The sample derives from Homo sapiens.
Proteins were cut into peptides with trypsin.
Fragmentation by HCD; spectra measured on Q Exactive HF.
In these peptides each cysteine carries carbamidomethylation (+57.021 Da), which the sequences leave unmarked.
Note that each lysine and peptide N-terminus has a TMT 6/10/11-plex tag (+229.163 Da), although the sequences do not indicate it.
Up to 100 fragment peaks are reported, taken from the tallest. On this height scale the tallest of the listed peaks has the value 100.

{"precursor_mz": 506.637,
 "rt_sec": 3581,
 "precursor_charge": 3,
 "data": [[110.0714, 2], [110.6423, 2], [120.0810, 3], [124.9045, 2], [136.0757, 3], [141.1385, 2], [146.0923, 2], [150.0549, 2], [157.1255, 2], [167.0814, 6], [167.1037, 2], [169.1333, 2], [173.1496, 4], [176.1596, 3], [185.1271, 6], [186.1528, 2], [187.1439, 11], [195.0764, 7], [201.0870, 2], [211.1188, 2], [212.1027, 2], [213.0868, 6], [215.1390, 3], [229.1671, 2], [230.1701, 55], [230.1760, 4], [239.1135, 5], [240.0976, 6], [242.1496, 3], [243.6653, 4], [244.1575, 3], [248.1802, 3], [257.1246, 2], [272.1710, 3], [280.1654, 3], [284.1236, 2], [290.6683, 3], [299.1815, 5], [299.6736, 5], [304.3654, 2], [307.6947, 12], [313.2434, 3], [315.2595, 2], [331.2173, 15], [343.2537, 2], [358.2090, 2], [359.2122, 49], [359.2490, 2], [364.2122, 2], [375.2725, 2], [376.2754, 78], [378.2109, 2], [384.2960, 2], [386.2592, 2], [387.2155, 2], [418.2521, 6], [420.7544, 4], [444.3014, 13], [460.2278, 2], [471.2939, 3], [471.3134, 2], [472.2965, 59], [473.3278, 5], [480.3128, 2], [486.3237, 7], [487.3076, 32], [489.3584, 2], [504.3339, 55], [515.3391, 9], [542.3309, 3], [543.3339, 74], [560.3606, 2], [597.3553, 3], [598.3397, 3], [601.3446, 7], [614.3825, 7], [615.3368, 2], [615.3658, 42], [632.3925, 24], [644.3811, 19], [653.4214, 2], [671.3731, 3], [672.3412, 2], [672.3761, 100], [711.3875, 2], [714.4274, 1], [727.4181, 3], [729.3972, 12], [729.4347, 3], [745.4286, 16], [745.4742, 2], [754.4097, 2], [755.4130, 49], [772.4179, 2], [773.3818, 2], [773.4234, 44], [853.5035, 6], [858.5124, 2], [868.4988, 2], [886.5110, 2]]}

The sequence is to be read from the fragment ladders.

At charge 3+, a precursor m/z of 506.637 gives a neutral mass of 1516.889 Da.

y ladder, starting at 19.018 for water plus a proton, read from the C-terminus:
y1 376.2754: +357.2576 = K(+229.16)
y2 504.3339: +128.0585 = Q
y3 632.3925: +128.0586 = Q
y4 745.4742: +113.0817 = L/I
Last y -> MH+ (whole peptide): 772.42 = a gap, not read here

b series from the N-terminal end, starting value H+ (1.007):
b1 359.2122: +358.2049 = E with the terminal +229.16
b2 472.2965: +113.0843 = L/I
b3 543.3339: +71.0374 = A
b4 672.3761: +129.0422 = E
b5 773.4234: +101.0473 = T
b6 886.5110: +113.0876 = L/I
From the last b ion up to MH+ less water: 613.37 = a gap, not read here

The match is the peptide ELAETLQQK. Its calculated mass is 1516.887 Da. The steps do not tell L from I, so the letters chosen there are not shown by the ladders.

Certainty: 0.99
Interpreted peaks: y1 = 376.28, y2 = 504.33, y3 = 632.39, y4 = 745.47, b1 = 359.21, b2 = 472.30, b3 = 543.33, b4 = 672.38, b5 = 773.42, b6 = 886.51, y1-NH3 = 359.25, y2-H2O = 486.32, y2-NH3 = 487.31, y2-NH3++ = 244.16, y3-H2O = 614.38, y3-NH3 = 615.37, b5-H2O = 755.41, b6-H2O = 868.50, a1 = 331.22, a2 = 444.30, a3 = 515.34, a4 = 644.38, a5 = 745.43, a6 = 858.51, internal LA = 185.13, internal TL-CO = 187.14, internal AE = 201.09, internal TL = 215.14, internal LQ = 242.15, internal QQ = 257.12, tag ion = 230.17